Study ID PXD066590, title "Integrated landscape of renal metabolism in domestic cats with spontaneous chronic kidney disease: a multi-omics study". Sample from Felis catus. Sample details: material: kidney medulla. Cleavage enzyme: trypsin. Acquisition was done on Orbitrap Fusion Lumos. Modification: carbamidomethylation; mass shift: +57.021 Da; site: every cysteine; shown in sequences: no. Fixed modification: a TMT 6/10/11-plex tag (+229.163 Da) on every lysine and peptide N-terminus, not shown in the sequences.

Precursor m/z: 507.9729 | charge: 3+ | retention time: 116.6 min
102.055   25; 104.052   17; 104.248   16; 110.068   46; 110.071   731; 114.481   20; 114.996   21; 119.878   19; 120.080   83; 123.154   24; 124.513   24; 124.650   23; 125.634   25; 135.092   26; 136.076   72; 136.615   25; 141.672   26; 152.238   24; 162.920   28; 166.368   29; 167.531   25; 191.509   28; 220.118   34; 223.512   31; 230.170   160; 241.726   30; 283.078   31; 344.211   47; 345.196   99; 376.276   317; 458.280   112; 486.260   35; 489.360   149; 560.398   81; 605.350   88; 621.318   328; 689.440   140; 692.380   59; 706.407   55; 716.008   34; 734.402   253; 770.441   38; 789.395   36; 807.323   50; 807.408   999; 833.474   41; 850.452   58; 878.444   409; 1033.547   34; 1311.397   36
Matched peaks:
m/z 376.276: y1 +K
m/z 489.360: y2 +L
m/z 560.398: y3 +A
m/z 689.440: y4 +E
m/z 344.211: b1 +N
m/z 621.318: b3 +YN
m/z 734.402: b4 +L
m/z 833.474: b5 +V
m/z 1033.547: b7 +EA
m/z 706.407: a4
m/z 102.055: imm(E)
m/z 136.076: imm(Y)
m/z 230.170: tag ion
Sequence: NYNLVEALK
Chance of being right: 0.99
Mass error: +0.0 ppm
Matched intensity: 33%
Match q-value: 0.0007
Organism: Felis catus